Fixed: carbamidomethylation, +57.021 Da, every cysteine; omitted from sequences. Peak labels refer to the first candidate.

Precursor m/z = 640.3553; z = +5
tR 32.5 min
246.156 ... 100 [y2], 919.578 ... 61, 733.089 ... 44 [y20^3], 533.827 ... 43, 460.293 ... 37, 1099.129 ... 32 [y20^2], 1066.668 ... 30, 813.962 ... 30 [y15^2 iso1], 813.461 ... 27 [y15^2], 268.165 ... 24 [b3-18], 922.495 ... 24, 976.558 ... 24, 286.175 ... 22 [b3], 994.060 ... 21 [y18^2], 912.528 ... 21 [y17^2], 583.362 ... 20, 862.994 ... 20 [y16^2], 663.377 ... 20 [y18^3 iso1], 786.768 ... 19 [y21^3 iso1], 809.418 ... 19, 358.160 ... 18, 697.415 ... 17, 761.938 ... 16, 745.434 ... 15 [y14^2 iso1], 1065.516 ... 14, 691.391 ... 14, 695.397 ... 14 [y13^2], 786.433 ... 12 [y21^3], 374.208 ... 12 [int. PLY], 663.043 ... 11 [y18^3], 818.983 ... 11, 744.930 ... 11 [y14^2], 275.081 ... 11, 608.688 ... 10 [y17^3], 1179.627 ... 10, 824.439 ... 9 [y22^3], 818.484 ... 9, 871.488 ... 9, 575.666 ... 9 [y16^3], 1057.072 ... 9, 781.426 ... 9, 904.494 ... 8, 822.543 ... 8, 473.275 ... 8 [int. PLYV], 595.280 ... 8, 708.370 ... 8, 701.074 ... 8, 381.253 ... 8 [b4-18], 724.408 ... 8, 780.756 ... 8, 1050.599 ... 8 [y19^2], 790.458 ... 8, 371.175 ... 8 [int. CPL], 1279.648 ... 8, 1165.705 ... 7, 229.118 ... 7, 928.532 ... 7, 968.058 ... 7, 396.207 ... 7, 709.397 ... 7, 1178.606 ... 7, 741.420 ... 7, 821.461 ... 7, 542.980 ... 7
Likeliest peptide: AITIASAVNCPLYVVHVMSK(+28.03)SAAK(+28.03)VVADAR
How sure: speculative
Close rivals: none
Measured neutral mass: 3196.740 Da

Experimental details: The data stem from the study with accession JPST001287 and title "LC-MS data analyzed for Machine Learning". Sample origin: Mus musculus. Method study using machine learning to classify true peptide chromatographic peaks versus noise in LC-MS/MS data. Tryptic digests of a single mouse liver were analysed unlabelled for algorithm training and evaluation, and as a 1:1 mixture of light and heavy dimethyl-labelled peptides for a quantitative test. Liver homogenized in phase-transfer surfactant, reduced (TCEP), alkylated (iodoacetamide), digested with trypsin and Lys-C, StageTip C18 desalted; optional light/heavy dimethyl labelling; nanoLC (EASY-nLC 1000, C18) with Q Exactive MS/MS. The sample: strain: C57BL/6; material: liver; health: healthy adult male; extract: tryptic and Lys-C peptides; mix: light and heavy dimethyl-labelled liver digest 1:1. The digestion used trypsin. Acquired on Q Exactive.